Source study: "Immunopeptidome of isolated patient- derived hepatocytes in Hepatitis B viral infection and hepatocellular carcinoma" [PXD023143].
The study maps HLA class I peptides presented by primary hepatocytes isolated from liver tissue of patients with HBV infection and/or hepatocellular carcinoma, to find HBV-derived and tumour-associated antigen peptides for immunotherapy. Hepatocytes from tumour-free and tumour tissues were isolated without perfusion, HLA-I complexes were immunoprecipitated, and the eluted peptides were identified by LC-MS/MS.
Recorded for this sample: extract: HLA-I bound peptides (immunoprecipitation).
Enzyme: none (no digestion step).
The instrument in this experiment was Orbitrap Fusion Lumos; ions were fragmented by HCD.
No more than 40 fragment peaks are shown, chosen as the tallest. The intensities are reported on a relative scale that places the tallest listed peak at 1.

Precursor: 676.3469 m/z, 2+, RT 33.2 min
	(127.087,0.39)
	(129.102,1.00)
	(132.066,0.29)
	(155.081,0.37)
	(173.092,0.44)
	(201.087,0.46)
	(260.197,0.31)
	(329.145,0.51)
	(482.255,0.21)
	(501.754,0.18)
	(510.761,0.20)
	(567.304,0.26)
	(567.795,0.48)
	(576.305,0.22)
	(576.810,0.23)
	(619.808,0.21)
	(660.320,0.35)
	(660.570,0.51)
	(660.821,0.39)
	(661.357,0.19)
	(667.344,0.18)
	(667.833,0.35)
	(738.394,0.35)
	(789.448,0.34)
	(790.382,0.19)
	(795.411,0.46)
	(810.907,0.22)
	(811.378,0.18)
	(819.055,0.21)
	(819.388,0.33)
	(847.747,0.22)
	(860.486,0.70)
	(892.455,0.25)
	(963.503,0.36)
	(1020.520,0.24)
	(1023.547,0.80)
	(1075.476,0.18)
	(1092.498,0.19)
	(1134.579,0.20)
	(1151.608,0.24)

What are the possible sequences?
* AEQYAKENGTKL: 0.99

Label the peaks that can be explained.
1023.547 y9+
860.486 y8+
329.145 b3+
567.795 y10-NH3++
201.087 b2+
173.092 a2+
667.833 prec-NH3++
789.448 y7+
260.197 y2+
567.304 y10-H2O++
1151.608 y10+
576.810 y10++ isotope
576.305 y10++
1134.579 y10-NH3+
1092.498 b10+
661.357 y6+
1075.476 b10-NH3+
667.344 prec-H2O++

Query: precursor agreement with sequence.
The mass error is +1.0 ppm, as the calculated m/z is 676.3462.